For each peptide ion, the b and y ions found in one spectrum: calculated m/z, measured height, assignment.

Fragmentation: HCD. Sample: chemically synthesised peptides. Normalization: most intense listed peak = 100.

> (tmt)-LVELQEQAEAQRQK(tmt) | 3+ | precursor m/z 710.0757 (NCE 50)
343.2543 75 b1
376.2757 24 y1
430.2692 2 y5++
442.3227 45 b2
504.3343 16 y2
571.3653 100 b3
660.4354 2 y3
684.4493 27 b4
788.4940 1 y4
812.5079 16 b5
859.5311 4 y5
941.5505 6 b6
988.5737 3 y6
1059.6108 3 y7
1069.6091 2 b7
1187.6694 3 y8
1316.7120 1 y9

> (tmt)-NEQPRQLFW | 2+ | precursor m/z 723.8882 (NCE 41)
205.0972 16 y1
344.2131 24 b1
352.1656 13 y2
427.7377 17 b5++
473.2557 50 b2
491.7670 8 b6++
548.3090 5 b7++
601.3143 100 b3
621.8433 2 b8++
698.3671 7 b4
749.4093 2 y5
846.4621 20 y6
854.4682 8 b5
974.5207 9 y7
1103.5632 24 y8

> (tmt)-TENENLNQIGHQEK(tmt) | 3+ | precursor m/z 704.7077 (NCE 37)
317.1921 1 y3++
331.2179 11 b1
376.2757 45 y1
385.7216 39 y4++
414.2323 22 y5++
460.2605 18 b2
470.7743 9 y6++
505.3183 66 y2
534.8036 2 y7++
574.3034 29 b3
591.8251 4 y8++
633.3769 95 y3
648.3671 2 y9++
703.3460 49 b4
740.3731 5 b11++
770.4358 32 y4
804.4024 5 b12++
817.3889 99 b5
826.9313 1 y12++
827.4573 100 y5
868.9237 3 b13++
930.4730 43 b6
940.5413 23 y6
1044.5159 45 b7
1068.6000 4 y7
1172.5745 33 b8
1182.6428 6 y8
1285.6586 10 b9
1295.7269 1 y9
1342.6801 14 b10

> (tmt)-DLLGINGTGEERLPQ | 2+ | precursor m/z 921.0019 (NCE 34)
147.0764 12 y1
244.1292 56 y2
345.1971 100 b1
458.2812 70 b2
513.3143 20 y4
571.3653 49 b3
628.3867 56 b4
642.3569 33 y5
741.4708 33 b5
742.8990 60 b12++
799.4410 19 b13++
828.4210 11 y7
847.9673 17 b14++
855.5137 18 b6
986.4902 16 y9
1013.5829 10 b8
1100.5331 34 y10
1199.6470 16 b10
1213.6172 10 y11
1270.6385 49 y12
1383.7227 24 y13
1496.8068 25 y14

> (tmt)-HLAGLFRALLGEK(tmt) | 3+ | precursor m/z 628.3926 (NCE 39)
304.6895 8 b4++
361.2315 10 b5++
367.2291 77 b1
376.2757 76 y1
434.7657 6 b6++
480.3132 39 b2
505.3183 27 y2
508.3267 5 y7++
512.8163 42 b7++
548.3349 9 b8++
551.3503 23 b3
562.3398 100 y3
581.8609 3 y8++
604.8769 18 b9++
608.3718 18 b4
638.4030 7 y9++
661.4189 14 b10++
666.9137 26 y10++
675.4238 49 y4
689.9297 3 b11++
702.4323 72 y11++
721.4558 26 b5
754.4510 17 b12++
758.9742 91 y12++
788.5079 17 y5
859.5450 22 y6
868.5242 8 b6

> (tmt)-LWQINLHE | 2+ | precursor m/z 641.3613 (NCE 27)
285.1194 100 y2
343.2543 10 b1
398.2034 16 y3
512.2463 9 y4
529.3336 7 b2
567.8347 72 b7++
625.3304 3 y5
657.3922 22 b3
770.4763 18 b4
884.5192 47 b5
939.4683 4 y7
997.6032 73 b6

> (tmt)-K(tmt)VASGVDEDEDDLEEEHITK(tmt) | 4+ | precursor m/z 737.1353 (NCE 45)
294.2177 13 b1++
343.7519 11 b2++
364.2368 7 y4++
376.2757 35 y1
379.2704 14 b3++
422.7865 11 b4++
451.2972 26 b5++
477.3234 100 y2
500.8314 20 b6++
558.3448 72 b7++
587.4281 42 b1
590.4075 49 y3
622.8661 23 b8++
680.3796 61 b9++
686.4965 6 b2
727.4664 14 y4
744.9009 11 b10++
757.5336 6 b3
802.4144 23 b11++
844.5657 4 b4
856.5090 4 y5
859.9279 77 b12++
901.5871 6 b5
916.4699 4 b13++
980.9912 3 b14++
985.5516 4 y6
1000.6555 4 b6
1114.5941 2 y7
1115.6825 6 b7
1244.7251 1 b8
1359.7521 3 b9
1718.8485 2 b12

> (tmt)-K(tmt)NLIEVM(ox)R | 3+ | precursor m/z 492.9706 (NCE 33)
175.1190 38 y1
294.2177 15 b1++
351.2392 21 b2++
407.7812 36 b3++
421.2228 5 y3
464.3232 38 b4++
528.8445 100 b5++
550.2654 3 y4
578.3787 44 b6++
651.8964 10 b7++
663.3494 3 y5

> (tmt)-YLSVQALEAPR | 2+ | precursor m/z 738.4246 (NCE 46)
175.1190 66 y1
272.1717 46 y2
343.2088 59 y3
393.2336 91 b1
472.2514 9 y4
506.3176 52 b2
585.3355 7 y5
593.3496 100 b3
656.3726 10 y6
692.4180 51 b4
784.4312 7 y7
820.4766 56 b5
883.4996 5 y8
891.5137 28 b6
970.5316 10 y9
1004.5978 4 b7
1083.6157 7 y10
1133.6404 1 b8
1301.7302 2 b10

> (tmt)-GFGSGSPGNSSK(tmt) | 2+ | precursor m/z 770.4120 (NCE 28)
287.1917 22 b1
376.2757 31 y1
409.7321 5 y6++
434.2601 30 b2
463.3078 20 y2
491.2816 16 b3
550.3398 18 y3
578.3136 18 b4
627.3198 6 y11++
635.3350 17 b5
664.3827 6 y4
721.4042 7 y5
722.3671 85 b6
818.4570 100 y6
876.4413 5 b8
905.4890 12 y7
962.5104 15 y8
990.4843 9 b9
1049.5425 11 y9
1077.5162 7 b10
1106.5640 24 y10
1164.5483 8 b11
1253.6323 10 y11

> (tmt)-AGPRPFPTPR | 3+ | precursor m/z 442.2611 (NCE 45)
120.0811 12 F immonium
175.1190 46 y1
272.1717 27 y2
301.2073 42 b1
306.1950 18 b4++
354.7213 8 b5++
358.2288 100 b2
373.2194 5 y3
428.2556 19 b6++
470.2722 31 y4
476.7820 2 b7++
512.7880 1 y9++
527.3058 6 b8++
611.3827 1 b4
617.3406 10 y5
708.4354 1 b5
714.3933 28 y6
870.4944 3 y7

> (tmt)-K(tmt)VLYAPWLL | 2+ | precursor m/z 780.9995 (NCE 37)
132.1019 1 y1
245.1860 5 y2
431.2653 1 y3
481.8256 47 b4++
517.3442 100 b5++
528.3181 4 y4
565.8705 23 b6++
587.4281 11 b1
658.9102 19 b7++
686.4965 9 b2
715.4522 4 b8++
799.5806 14 b3
962.6439 23 b4
1033.6810 24 b5
1130.7338 1 b6
1316.8131 2 b7

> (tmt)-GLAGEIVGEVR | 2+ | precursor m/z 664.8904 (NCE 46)
175.1190 66 y1
274.1874 57 y2
287.1917 42 b1
400.2757 25 b2
403.2299 3 y3
460.2514 5 y4
471.3128 19 b3
528.3343 27 b4
559.3198 4 y5
657.3769 100 b5
672.4039 9 y6
770.4610 25 b6
801.4465 1 y7
858.4680 4 y8
869.5294 4 b7
926.5508 6 b8
929.5051 6 y9
1042.5891 2 y10
1055.5934 2 b9

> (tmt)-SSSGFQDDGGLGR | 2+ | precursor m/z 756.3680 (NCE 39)
175.1190 19 y1
232.1404 5 y2
317.2022 13 b1
345.2245 2 y3
402.2459 3 y4
404.2343 9 b2
459.2674 100 y5
491.2663 8 b3
548.2878 15 b4
574.2944 37 y6
689.3213 3 y7
695.3562 14 b5
817.3799 2 y8
823.4147 7 b6
938.4417 13 b7
964.4483 2 y9
1021.4697 3 y10
1053.4686 13 b8
1108.5018 3 y11
1110.4901 2 b9
1167.5116 8 b10
1195.5338 4 y12
1337.6171 3 b12